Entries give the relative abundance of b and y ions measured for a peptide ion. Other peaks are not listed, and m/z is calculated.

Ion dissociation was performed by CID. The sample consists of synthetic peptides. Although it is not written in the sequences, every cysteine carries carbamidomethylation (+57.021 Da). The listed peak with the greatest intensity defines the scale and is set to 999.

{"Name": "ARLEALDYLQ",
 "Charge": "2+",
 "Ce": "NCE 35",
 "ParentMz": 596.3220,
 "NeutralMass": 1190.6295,
 "mz_values": [228.1455, 260.1605, 327.7003, 341.2296, 385.2138, 423.2238, 466.7455, 470.2722, 523.2875, 538.2507, 541.3093, 560.8035, 651.3348, 654.3933, 722.3719, 769.4203, 851.4146, 932.4836, 964.4986, 1045.5676],
 "intensity_values": [10, 170, 10, 20, 50, 130, 170, 110, 220, 270, 70, 30, 50, 380, 70, 260, 30, 420, 30, 999],
 "ann": ["b2", "y2", "b6(2+)", "b3", "b7(2+)", "y3", "b8(2+)", "b4", "b9(2+)", "y4", "b5", "y9(2+)", "y5", "b6", "y6", "b7", "y7", "b8", "y8", "b9"]}

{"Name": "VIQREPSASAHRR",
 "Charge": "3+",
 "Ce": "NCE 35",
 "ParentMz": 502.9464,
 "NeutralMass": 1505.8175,
 "mz_values": [175.1190, 213.1598, 234.6431, 249.1634, 270.1617, 313.6777, 331.2201, 341.2183, 349.1963, 392.7123, 405.7271, 441.2386, 468.2790, 484.7616, 497.3195, 505.7599, 520.2802, 539.3161, 583.8105, 588.8096, 626.3481, 647.8398, 666.8602, 697.3853, 704.3818, 723.4148, 810.4468, 881.4700, 968.5160, 1039.5531, 1176.6119],
 "intensity_values": [210, 60, 50, 20, 50, 70, 50, 40, 60, 30, 20, 999, 110, 260, 220, 10, 10, 40, 30, 30, 699, 80, 390, 30, 70, 10, 30, 60, 30, 70, 20],
 "ann": ["y1", "b2", "y3(2+)", "b4(2+)", "y4(2+)", "y5(2+)", "y2", "b3", "y6(2+)", "y7(2+)", "b7(2+)", "y8(2+)", "y3", "b9(2+)", "b4", "y9(2+)", "b10(2+)", "y4", "y10(2+)", "b11(2+)", "y5", "y11(2+)", "b12(2+)", "y6", "y12(2+)", "b6", "b7", "y8", "b9", "b10", "b11"]}

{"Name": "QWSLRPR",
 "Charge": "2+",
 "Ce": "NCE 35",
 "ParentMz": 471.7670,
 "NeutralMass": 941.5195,
 "mz_values": [175.1190, 271.1821, 272.1717, 314.6981, 315.1452, 384.7112, 402.1772, 407.7378, 428.2728, 515.2612, 541.3569, 628.3889, 671.3624, 768.4152, 814.4683],
 "intensity_values": [708, 166, 958, 166, 250, 666, 208, 416, 458, 83, 208, 999, 375, 500, 208],
 "ann": ["y1", "y4(2+)", "y2", "y5(2+)", "b2", "b6(2+)", "b3", "y6(2+)", "y3", "b4", "y4", "y5", "b5", "b6", "y6"]}

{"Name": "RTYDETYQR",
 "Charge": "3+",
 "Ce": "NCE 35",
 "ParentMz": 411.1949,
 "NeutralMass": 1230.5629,
 "mz_values": [175.1190, 233.6241, 284.1479, 303.1775, 333.1481, 383.6719, 421.2194, 465.2036, 466.2408, 529.2329, 536.2463, 567.2885, 665.2889, 766.3366],
 "intensity_values": [133, 200, 333, 333, 200, 400, 67, 200, 999, 133, 200, 333, 333, 133],
 "ann": ["y1", "y3(2+)", "y4(2+)", "y2", "b5(2+)", "b6(2+)", "b3", "b7(2+)", "y3", "b8(2+)", "b4", "y4", "b5", "b6"]}

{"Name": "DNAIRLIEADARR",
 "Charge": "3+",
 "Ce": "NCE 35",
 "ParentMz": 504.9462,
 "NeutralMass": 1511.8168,
 "mz_values": [175.1190, 201.6322, 230.0771, 259.1457, 294.6642, 301.1143, 342.1954, 359.1855, 398.7374, 402.2572, 414.1983, 415.7276, 463.2587, 472.2696, 498.7773, 517.2841, 550.3202, 570.2994, 588.3212, 591.8093, 606.8622, 642.3807, 669.8599, 683.3835, 699.4022, 717.3638, 796.4676, 925.5101, 996.5472, 1111.5742],
 "intensity_values": [125, 999, 62, 21, 354, 42, 42, 42, 21, 42, 21, 42, 42, 146, 83, 21, 21, 62, 42, 21, 83, 125, 229, 83, 42, 83, 42, 167, 104, 375],
 "ann": ["y1", "y3(2+)", "b2", "y4(2+)", "y5(2+)", "b3", "b6(2+)", "y6(2+)", "b7(2+)", "y3", "b4", "y7(2+)", "b8(2+)", "y8(2+)", "b9(2+)", "y4", "y9(2+)", "b5", "y5", "b11(2+)", "y10(2+)", "y11(2+)", "b12(2+)", "b6", "y12(2+)", "y6", "b7", "b8", "b9", "b10"]}

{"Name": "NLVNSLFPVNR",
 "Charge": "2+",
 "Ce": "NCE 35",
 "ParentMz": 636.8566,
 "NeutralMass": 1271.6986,
 "mz_values": [228.1343, 289.1619, 327.2027, 388.2303, 441.2456, 485.2831, 523.2931, 528.2776, 579.8351, 632.3515, 641.3617, 745.4355, 788.4301, 832.4676, 946.5105, 984.5513, 1045.5789, 1098.5942],
 "intensity_values": [80, 30, 220, 20, 50, 999, 70, 70, 40, 190, 20, 130, 330, 150, 539, 30, 220, 20],
 "ann": ["b2", "y2", "b3", "y3", "b4", "y4", "y9(2+)", "b5", "y10(2+)", "y5", "b6", "y6", "b7", "y7", "y8", "b9", "y9", "b10"]}